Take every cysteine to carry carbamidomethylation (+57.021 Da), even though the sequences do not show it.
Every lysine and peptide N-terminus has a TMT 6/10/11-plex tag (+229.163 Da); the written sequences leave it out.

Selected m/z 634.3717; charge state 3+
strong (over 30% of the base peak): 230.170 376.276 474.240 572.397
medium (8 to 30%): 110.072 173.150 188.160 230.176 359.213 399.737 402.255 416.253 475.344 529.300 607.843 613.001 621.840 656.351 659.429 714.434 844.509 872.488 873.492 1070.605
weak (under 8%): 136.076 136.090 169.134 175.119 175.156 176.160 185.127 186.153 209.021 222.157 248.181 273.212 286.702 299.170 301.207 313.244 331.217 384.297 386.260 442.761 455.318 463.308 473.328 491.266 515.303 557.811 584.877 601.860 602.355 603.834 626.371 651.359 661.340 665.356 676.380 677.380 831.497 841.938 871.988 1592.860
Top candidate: EDKPEGQSPVK
Reliability: very high
PTMs: only the fixed ones
Elemental formula: C75[13C]12H144N17[15N]3O26
Monoisotopic mass: 1900.0874 Da
Mass error: +3.1 ppm
Intensity explained: 56%
Taxon: Homo sapiens
Measured neutral mass: 1900.093 Da
Stretches of unproven order: P4-E5
Explained peaks: 230.170 -> whole tag, 376.276 -> y1, 474.240 -> b2, 572.397 -> y3, 714.434 -> y9++, 659.429 -> y4, 529.300 -> b5++, 1070.605 -> y8, 359.213 -> b1, 621.840 -> b7++, 844.509 -> y6, 656.351 -> b8-H2O++, 416.253 -> b3++, 475.344 -> y2, 665.356 -> b8++, 331.217 -> a1, 557.811 -> b6++, 455.318 -> internal-KP, 831.497 -> b3, 286.702 -> y3++

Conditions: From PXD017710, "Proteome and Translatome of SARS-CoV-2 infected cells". Species sampled: Homo sapiens. Conditions of this sample: run type: fraction series; material: cells; fraction: 3. Proteins were proteolysed with trypsin. Instrument = Q Exactive HF; fragmentation = HCD.